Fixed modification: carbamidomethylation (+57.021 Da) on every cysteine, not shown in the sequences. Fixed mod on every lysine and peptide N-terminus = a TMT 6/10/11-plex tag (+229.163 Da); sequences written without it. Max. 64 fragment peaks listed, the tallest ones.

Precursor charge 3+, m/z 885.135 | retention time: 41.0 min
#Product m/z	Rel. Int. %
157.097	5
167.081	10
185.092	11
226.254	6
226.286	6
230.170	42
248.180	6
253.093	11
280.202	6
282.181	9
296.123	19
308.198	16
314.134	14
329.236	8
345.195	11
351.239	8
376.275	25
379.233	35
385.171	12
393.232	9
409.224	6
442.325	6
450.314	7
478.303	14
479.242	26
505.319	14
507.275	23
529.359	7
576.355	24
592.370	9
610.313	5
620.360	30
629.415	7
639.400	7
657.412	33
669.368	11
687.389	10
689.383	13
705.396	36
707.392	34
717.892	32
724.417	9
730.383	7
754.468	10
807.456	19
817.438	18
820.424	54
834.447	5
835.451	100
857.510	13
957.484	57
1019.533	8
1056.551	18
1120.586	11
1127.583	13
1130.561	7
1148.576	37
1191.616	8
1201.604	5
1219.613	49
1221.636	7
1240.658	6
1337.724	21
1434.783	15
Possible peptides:
#1 YNLSQPSEAPPLAVHDEAEK [0.99]
Elemental formula: C112[13C]8H187N27[15N]2O38
Theoretical neutral mass: 2652.3801 Da
Explained intensity: 83%
Bond coverage: 17 of 19
Order not fixed by the main ion series: P6-S7, P11-L12
Peak annotations: 157.097 = int PS-CO, 167.081 = int PS-H2O, 185.092 = int PS, 230.170 = intact tag, 253.093 = int HD, 282.181 = int PLA, 296.123 = int PSE-H2O, 308.198 = int PPL, 314.134 = int PSE, 376.275 = y1, 379.233 = int APPL, 385.171 = int PSEA, 393.232 = b1, 478.303 = int PPLAV, 479.242 = y6^2+, 505.319 = y2, 507.275 = b2, 576.355 = y3, 592.370 = a3, 620.360 = b3, 669.368 = y10^2+, 687.389 = y4-H2O, 689.383 = b4-H2O, 705.396 = y4, 707.392 = b4, 717.892 = y11^2+, 807.456 = a5, 817.438 = b5-H2O, 820.424 = y5, 835.451 = b5, 957.484 = y6, 1019.533 = b7, 1056.551 = y7, 1120.586 = a8, 1127.583 = y8, 1130.561 = b8-H2O, 1148.576 = b8, 1191.616 = a9, 1201.604 = b9-H2O, 1219.613 = b9, 1337.724 = y10, 1434.783 = y11

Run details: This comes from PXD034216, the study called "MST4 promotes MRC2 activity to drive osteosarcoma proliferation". Sampled organism(s): Homo sapiens. Conditions of this sample: strain: SaOS-2; material: osteosarcoma cells; tmt mix: MST4 overexpression and empty vector control, three replicates each. The sample was digested using trypsin. Fragment spectra were generated by HCD and measured on Orbitrap Fusion.